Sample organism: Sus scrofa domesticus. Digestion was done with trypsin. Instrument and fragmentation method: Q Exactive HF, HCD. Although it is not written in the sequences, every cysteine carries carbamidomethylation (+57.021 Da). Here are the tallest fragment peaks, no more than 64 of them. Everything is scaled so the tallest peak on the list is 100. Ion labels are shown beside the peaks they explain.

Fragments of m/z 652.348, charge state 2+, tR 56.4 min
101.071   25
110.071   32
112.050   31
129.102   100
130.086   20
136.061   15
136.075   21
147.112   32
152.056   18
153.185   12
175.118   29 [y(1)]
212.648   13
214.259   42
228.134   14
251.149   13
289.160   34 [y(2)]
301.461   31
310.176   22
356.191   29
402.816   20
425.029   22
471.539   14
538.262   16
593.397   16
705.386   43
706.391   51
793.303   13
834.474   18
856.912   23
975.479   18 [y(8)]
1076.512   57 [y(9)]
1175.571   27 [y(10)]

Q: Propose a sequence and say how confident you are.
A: KVTEDLLTDNR, secure, 99%

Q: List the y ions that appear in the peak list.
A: y1, y2, y8, y9 and y10.

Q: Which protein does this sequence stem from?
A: Signal recognition particle subunit SRP68 (SRP68, F1RW08), residues 216 to 226; the same sequence is also encoded elsewhere (other genes: 7).